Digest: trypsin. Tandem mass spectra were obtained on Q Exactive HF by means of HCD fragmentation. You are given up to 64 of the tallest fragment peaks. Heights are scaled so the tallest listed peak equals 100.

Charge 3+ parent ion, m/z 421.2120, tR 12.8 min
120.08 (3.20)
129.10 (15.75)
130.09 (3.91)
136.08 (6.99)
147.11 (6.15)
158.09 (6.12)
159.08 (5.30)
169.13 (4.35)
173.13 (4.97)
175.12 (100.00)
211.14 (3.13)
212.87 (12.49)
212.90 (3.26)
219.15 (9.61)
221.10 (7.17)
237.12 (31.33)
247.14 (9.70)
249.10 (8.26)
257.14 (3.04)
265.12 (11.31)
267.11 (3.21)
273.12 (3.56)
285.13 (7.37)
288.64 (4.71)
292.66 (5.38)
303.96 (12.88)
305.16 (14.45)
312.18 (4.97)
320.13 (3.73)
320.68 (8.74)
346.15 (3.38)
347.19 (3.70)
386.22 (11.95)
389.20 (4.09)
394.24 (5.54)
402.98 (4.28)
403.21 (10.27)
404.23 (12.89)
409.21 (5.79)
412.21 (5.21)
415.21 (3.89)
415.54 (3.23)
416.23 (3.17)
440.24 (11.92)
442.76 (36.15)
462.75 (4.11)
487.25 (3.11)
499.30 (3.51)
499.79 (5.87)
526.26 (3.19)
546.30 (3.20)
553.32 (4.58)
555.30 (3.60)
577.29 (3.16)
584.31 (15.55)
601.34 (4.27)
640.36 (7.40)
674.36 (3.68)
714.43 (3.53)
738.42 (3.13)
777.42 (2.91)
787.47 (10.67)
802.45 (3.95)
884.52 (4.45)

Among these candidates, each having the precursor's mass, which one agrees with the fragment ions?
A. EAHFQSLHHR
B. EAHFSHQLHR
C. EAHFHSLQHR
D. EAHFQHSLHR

Choose C, EAHFHSLQHR.

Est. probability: 0.98
Labelled peaks: 175.12 y1, 312.18 y2, 440.24 y3, 553.32 y4, 640.36 y5, 320.68 y5^2, 777.42 y6, 389.20 y6^2, 462.75 y7^2, 158.09 y1-NH3, 320.13 b3-H2O, 346.15 b6-H2O^2, 415.21 parent-H2O^3, 415.54 parent-NH3^3, 120.08 imm(F)